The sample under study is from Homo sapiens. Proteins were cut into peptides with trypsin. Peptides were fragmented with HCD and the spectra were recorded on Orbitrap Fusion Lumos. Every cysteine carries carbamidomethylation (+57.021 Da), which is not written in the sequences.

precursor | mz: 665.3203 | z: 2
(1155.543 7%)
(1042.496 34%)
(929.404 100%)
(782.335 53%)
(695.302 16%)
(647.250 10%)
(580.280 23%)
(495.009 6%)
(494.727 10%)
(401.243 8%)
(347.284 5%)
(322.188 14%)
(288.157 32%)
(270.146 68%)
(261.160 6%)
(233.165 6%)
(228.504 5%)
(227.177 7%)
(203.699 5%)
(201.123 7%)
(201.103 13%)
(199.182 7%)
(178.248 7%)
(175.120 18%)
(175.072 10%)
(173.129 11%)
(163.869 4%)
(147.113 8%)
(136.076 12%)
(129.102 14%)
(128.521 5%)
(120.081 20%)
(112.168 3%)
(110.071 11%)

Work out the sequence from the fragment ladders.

The precursor at m/z 665.3203, charge 2+, has a neutral mass of 1328.626 Da.

We read the y series from the C-terminus, starting from water plus a proton (19.018):
y1 175.120: +156.102 = R
y2 322.188: +147.068 = F
y4 580.280: +258.092 = perhaps E + E
y5 695.302: +115.022 = D
y6 782.335: +87.033 = S
y7 929.404: +147.069 = F
y8 1042.496: +113.092 = L/I
Beyond the last y ion, up to the whole peptide (MH+): 287.14 = a gap consistent with M + R, or T + W

b series | from N-terminus | start H+ (1.007):
b2 175.072: +174.065 = perhaps S + S
b3 288.157: +113.085 = L/I
b4 401.243: +113.086 = L/I
b 1155.543: +754.300 = an open gap
The last b ion falls 156.08 short of MH+ minus water, which corresponds to R

Result: {174.065}LLFSD{258.092}FR, incomplete where a mass is shown. Each L may be isoleucine.

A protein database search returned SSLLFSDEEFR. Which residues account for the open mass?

174.065 Da is SS, whose residues add up to 174.064.
258.092 Da is EE, whose residues add up to 258.085.
The whole peptide comes to 1328.625 Da, against 1328.626 measured.

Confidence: 99%
What each peak is: 120.081 F immonium; 173.129 int. SL-CO; 175.072 b2; 175.120 y1; 199.182 int. LL-CO; 201.123 int. SL; 227.177 int. LL; 233.165 int. LF-CO; 261.160 int. LF; 270.146 b3-H2O; 288.157 b3; 322.188 y2; 401.243 b4; 580.280 y4; 695.302 y5; 782.335 y6; 929.404 y7; 1042.496 y8; 1155.543 b10